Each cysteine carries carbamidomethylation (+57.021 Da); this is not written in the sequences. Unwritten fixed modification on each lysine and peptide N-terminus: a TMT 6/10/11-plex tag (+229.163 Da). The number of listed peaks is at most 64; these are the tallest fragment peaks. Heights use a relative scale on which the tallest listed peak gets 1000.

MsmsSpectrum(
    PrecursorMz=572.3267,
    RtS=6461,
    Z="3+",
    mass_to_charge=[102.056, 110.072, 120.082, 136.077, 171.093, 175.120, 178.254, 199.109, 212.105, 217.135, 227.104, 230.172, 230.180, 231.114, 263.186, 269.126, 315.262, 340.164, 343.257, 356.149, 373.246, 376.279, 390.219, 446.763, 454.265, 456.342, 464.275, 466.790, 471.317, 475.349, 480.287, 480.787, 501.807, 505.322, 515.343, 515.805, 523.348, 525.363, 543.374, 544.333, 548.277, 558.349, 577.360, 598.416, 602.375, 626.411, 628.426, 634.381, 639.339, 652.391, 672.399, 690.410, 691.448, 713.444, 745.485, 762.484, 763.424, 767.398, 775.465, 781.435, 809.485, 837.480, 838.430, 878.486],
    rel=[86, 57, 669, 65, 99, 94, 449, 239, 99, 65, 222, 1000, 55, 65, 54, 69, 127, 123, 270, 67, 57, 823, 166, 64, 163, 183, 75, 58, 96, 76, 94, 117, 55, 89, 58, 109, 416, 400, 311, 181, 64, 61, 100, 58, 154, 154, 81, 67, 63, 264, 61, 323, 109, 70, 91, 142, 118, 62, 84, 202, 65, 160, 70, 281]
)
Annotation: y1 +K = 376.279 | y2 +F = 523.348 | y3 +E = 652.391 | y4 +E = 781.435 | y5 +P = 878.486 | b1 +I = 343.257 | b2 +L = 456.342 | b3 +S = 543.374 | b4 +M(ox) = 690.410 | b5 +F = 837.480 | y3-H2O = 634.381 | y4-H2O = 763.424 | b3-H2O = 525.363 | b4-CH4SO = 626.411 | b4-H2O = 672.399 | a1 = 315.262 | a5 = 809.485 | int(PE-CO) = 199.109 | int(PE) = 227.104 | int(PEE) = 356.149 | immonium E = 102.056 | immonium F = 120.082 | tag ion = 230.172
Peptide call: ILSM(ox)FPEEFK
Probability correct: 99%
PTMs: oxidation on M4; Molecular formula: C75[13C]8H129N13[15N]2O21S; Calculated mass: 1713.9417 Da; Precursor mass error: +9.6 ppm; Cleavages seen: 9 of 9; From protein: Colicin V production protein (Dhaf_4939, B8G0J7); Protein's organism: Desulfitobacterium hafniense; Observed mass: 1713.958 Da; Order not shown by the fragments: none

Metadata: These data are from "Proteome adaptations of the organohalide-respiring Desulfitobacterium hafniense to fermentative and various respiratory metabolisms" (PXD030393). The origin of the sample is Desulfitobacterium hafniense DCB-2. The sample: strain: DCB-2; material: cells; extract: OFF-Gel peptide fraction; fraction: 02. The enzyme used for digestion was trypsin. The instrument in this experiment was Orbitrap Fusion Lumos; ions were fragmented by HCD.